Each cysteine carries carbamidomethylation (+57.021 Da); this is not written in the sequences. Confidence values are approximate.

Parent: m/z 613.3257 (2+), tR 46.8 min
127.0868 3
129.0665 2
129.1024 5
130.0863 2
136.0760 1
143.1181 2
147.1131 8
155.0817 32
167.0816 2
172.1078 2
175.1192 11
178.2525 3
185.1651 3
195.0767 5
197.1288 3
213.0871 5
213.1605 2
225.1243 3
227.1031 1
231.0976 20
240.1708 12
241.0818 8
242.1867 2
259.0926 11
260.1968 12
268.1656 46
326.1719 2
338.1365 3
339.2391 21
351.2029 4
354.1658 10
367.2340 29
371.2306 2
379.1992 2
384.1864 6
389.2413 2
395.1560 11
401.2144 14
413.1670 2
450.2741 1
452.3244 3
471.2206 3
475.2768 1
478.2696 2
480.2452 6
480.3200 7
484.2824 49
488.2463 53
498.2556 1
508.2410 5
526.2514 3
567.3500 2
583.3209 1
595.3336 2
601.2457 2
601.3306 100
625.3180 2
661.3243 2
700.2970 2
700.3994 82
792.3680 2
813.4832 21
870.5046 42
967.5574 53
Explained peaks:
* 175.1192 = y1
* 401.2144 = y3
* 488.2463 = y4
* 601.3306 = y5
* 700.3994 = y6
* 813.4832 = y7
* 870.5046 = y8
* 967.5574 = y9
* 484.2824 = y9²⁺
* 259.0926 = b2
* 413.1670 = b4
* 526.2514 = b5
* 625.3180 = b6
* 384.1864 = y3-NH3
* 471.2206 = y4-NH3
* 583.3209 = y5-H2O
* 475.2768 = y9-H2O²⁺
* 241.0818 = b2-H2O
* 338.1365 = b3-H2O
* 395.1560 = b4-H2O
* 508.2410 = b5-H2O
* 231.0976 = a2
* 498.2556 = a5
* 127.0868 = int(PG-CO)
* 155.0817 = int(PG)
* 185.1651 = int(LV-CO)
* 213.1605 = int(LV)
* 227.1031 = int(EP)
* 268.1656 = int(PGL)
* 367.2340 = int(PGLV)
* 480.3200 = int(PGLVI)
* 567.3500 = int(PGLVIS)
Leading candidate: EEPGLVISPER (confidence 99%)
Chemical formula: C53H88N14O19
Monoisotopic mass: 1224.6350 Da
Precursor mass error: +1.5 ppm
Share of listed intensity explained: 83%
Backbone bonds with an ion: 8 of 10
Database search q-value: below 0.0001

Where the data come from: The sample comes from Moorella thermoacetica ATCC 39073. Experimental condition: strain: ATCC 39073. Proteins were cut into peptides with trypsin. MS instrument: Orbitrap Fusion Lumos | fragmentation: HCD.